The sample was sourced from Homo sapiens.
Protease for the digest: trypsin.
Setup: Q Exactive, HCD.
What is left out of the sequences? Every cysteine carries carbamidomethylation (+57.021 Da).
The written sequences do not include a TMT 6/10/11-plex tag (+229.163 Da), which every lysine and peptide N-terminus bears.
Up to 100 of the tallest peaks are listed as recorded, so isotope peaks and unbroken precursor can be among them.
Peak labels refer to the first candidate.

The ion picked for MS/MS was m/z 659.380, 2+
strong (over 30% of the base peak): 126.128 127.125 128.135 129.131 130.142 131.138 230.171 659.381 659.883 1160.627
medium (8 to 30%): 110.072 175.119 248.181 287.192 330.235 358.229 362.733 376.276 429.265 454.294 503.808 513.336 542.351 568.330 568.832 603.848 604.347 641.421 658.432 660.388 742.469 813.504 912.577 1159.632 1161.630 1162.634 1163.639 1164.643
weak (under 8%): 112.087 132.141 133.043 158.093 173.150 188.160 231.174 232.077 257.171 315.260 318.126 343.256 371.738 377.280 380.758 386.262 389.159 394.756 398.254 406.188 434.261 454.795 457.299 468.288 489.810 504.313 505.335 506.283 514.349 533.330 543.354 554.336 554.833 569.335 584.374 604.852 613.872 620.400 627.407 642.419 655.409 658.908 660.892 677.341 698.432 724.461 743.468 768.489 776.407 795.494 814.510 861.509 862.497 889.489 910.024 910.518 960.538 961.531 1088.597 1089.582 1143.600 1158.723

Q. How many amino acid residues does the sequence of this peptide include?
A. 11 residues in total.

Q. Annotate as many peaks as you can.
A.
- 175.119: y1 +R
- 406.188: y3 +AC
- 677.341: y6 +TAV
- 776.407: y7 +V
- 889.489: y8 +L
- 960.538: y9 +A
- 287.192: b1 +G
- 358.229: b2 +A
- 429.265: b3 +A
- 542.351: b4 +L
- 641.421: b5 +V
- 742.469: b6 +T
- 813.504: b7 +A
- 912.577: b8 +V
- 158.093: y1-17
- 318.126: y2-17
- 389.159: y3-17
- 724.461: b6-18
- 795.494: b7-18
- 330.235: a2
- 659.381: precursor(2+)
- 112.087: Imm-R-17
- 133.043: Imm-C(cam)
- 230.171: cleaved tag
- 126.128: tag reporter
- 127.125: tag reporter
- 128.135: tag reporter
- 129.131: tag reporter
- 130.142: tag reporter
- 131.138: tag reporter
- 132.141: tag reporter 13C
- 231.174: cleaved tag 13C
- 543.354: b4 13C
- 642.419: b5 13C
- 659.883: precursor(2+) 13C
- 660.388: precursor(2+) 13C2
- 660.892: precursor(2+) 13C3
- 743.468: b6 13C
- 814.510: b7 13C

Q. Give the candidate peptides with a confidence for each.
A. GAALVTAVACR (prob. 99%)

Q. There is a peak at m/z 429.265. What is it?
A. The ion b3 gives the peak at m/z 429.265; it corresponds to the first 3 residues (GAA), charge 1+.

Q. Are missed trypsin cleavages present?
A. It has none.

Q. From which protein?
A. Hexokinase-3 (HK3, P52790), residues 906 to 916.

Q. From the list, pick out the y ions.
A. y1, y3, y6, y7, y8 and y9.